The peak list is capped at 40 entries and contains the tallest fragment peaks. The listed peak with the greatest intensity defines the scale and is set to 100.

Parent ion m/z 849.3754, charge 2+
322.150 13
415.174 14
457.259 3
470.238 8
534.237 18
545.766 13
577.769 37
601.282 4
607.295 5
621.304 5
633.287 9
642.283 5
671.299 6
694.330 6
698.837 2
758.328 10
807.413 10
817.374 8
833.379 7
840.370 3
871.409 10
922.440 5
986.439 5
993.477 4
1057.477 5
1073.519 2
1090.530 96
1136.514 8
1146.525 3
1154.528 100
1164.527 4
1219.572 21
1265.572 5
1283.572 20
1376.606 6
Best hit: DDALEPADLSHPDM(ox)R [firm]
Calculated mass: 1696.7363 Da; Intensity explained: 97%; Cleavages seen: 10 of 14; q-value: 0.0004; Observed mass: 1696.736 Da; Order taken from the database: D1-A3, P12-D13, M14-R15
Peak assignments: y2 322.150, b4 415.174, y4-64 470.238, y4 534.237, y10-64^2 545.766, y10^2 577.769, y5-64 607.295, internal PADLSH 621.304, y11-18^2 633.287, y11^2 642.283, y5 671.299, y6-64 694.330, y12^2 698.837, y6 758.328, y7-64 807.413, precursor-64^2 817.374, precursor-18^2 840.370, y7 871.409, y8-64 922.440, y8 986.439, y9-64 993.477, y9 1057.477, y10-64 1090.530, y10-18 1136.514, b11-18 1146.525, y10 1154.528, b11 1164.527, y11-64 1219.572, y11-18 1265.572, y11 1283.572, b13 1376.606

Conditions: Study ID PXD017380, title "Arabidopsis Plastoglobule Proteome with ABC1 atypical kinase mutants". The sample under study is from Arabidopsis thaliana. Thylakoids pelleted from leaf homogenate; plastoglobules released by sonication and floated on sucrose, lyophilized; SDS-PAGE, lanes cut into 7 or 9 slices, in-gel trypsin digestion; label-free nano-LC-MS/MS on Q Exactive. Recorded for this sample: strain: Col-0; time: 2.5 weeks growth; medium: soil, 16 hour photoperiod. Digestion protease: trypsin. Data acquired on Q Exactive.